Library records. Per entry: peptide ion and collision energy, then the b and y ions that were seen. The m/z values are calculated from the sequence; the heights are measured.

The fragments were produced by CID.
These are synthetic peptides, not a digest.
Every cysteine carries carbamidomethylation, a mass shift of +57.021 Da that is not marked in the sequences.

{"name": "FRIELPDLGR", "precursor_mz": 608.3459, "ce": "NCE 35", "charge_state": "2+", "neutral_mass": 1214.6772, "Mz": [175.119,232.140,279.156,304.177,330.197,345.224,400.219,417.261,436.237,456.761,460.251,492.779,521.290,546.303,557.304,659.388,670.388,756.440,799.431,871.467,912.515,984.551,1041.573,1068.616], "h": [2,1,1,4,1,73,2,2,1,1,2,1,2,11,9,5,11,1,6,100,11,3,4,3], "ion": ["y1","y2","y5^2+","b2","b5^2+","y3","y7^2+","b3","b7^2+","y8^2+","y4","b8^2+","b9^2+","b4","y5","b5","y6","b6","y7","b7","y8","b8","b9","y9"]}

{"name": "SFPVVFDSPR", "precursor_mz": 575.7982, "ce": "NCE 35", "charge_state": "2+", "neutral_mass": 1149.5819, "Mz": [175.119,235.108,272.172,311.153,332.160,359.204,360.687,410.222,431.229,458.748,474.231,530.297,532.282,621.299,677.366,720.367,792.393,819.436,879.425,916.489,976.477,1063.557], "h": [1,3,2,1,1,4,1,1,2,100,3,7,3,8,2,6,3,2,2,12,1,1], "ion": ["y1","b2","y2","y5^2+","b3","y3","y6^2+","y7^2+","b4","y8^2+","y4","b5","y9^2+","y5","b6","y6","b7","y7","b8","y8","b9","y9"]}

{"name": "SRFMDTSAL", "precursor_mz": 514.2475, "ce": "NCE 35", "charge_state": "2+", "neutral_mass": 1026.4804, "Mz": [203.139,244.140,290.171,319.142,391.209,391.219,413.182,448.700,470.731,506.246,522.249,637.276,637.286,738.324,784.355,825.356,896.393,940.456], "h": [8,2,3,1,7,7,1,100,2,29,6,8,8,8,6,15,46,1], "ion": ["y2","b2","y3","b5^2+","b3","y4","b7^2+","b8^2+","y8^2+","y5","b4","b5","y6","b6","y7","b7","b8","y8"]}